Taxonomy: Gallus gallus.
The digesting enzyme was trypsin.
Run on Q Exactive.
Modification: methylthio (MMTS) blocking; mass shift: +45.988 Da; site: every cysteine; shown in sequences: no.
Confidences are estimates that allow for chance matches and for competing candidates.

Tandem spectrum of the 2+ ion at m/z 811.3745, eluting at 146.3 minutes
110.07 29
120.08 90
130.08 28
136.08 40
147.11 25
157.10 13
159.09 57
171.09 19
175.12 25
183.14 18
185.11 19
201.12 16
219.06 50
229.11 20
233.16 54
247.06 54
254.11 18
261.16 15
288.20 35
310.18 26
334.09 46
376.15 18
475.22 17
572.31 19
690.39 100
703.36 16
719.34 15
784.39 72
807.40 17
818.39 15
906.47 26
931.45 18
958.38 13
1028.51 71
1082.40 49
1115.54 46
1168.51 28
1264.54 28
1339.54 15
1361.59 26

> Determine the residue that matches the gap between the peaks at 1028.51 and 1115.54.
That is a gap of 87.03, so it matches serine (S) (residue mass 87.03).

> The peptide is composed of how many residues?
13 residues.

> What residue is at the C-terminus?
Lysine [K].

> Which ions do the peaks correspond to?
  120.08 immonium F
  136.08 immonium Y
  147.11 y1
  219.06 int PC-CO
  233.16 a2
  247.06 int PC
  261.16 b2
  334.09 int PCS
  376.15 int PDY
  475.22 int PDYV
  572.31 y4
  719.34 int PFPDYV
  784.39 y6
  931.45 y7
  1028.51 y8
  1115.54 y9
  1264.54 y10
  1361.59 y11

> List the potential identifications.
FLPCSPFPDYVYK (prob. 0.99)

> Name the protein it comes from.
Dihydropyrimidinase like 3 (DPYSL3, A0A1D5PZ51), residues 552 to 564 (other genes whose proteins hold it: 1).